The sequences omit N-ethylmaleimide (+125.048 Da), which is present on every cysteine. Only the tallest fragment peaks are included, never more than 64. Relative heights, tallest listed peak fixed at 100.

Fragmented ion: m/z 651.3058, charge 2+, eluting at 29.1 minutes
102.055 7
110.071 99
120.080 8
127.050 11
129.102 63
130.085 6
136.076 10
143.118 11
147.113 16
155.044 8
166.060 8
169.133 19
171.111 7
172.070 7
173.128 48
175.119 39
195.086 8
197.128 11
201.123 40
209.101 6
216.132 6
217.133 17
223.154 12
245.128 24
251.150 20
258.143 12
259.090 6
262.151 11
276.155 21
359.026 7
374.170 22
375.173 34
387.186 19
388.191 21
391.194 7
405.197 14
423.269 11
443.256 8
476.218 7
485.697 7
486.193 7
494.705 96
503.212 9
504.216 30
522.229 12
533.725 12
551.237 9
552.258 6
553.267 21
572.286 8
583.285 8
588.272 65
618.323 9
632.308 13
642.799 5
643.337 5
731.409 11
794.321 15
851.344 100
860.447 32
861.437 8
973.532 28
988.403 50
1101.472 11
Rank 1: SLLHGNCYNR [99%]
Formula: C55H84N18O17S; Backbone bonds with an ion: 5 of 9; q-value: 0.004; Protein match: Carnitine O-palmitoyltransferase 1, muscle isoform (Cpt1b, Q63704); Residues: 442-451; Taxon: Rattus norvegicus; Neutral mass: 1300.597 Da; Order not shown by the fragments: S1-L2, N6-N9
Assigned peaks: 110.071 immonium H, 136.076 immonium Y, 172.070 internal GN, 173.128 a2, 175.119 y1, 195.086 internal HG, 201.123 b2, 223.154 internal LH-CO, 251.150 internal LH, 486.193 y7-NH3++, 494.705 y7++, 794.321 y5, 851.344 y6, 988.403 y7

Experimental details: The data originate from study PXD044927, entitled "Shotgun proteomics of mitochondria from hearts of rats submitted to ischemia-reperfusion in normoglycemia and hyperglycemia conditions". Organism(s): Rattus norvegicus. Study of how hyperglycemia affects heart sensitivity to ischemia-reperfusion. Isolated rat hearts were perfused ex vivo with normoglycemic or hyperglycemic Krebs-Henseleit buffer and submitted to ischemia-reperfusion, and cardiac mitochondria were analysed by label-free shotgun proteomics. The sample: material: cardiac mitochondria; treatment: ex vivo ischemia-reperfusion; medium: hyperglycemic Krebs-Henseleit buffer. Proteins were digested with trypsin. Spectra from Q Exactive HF.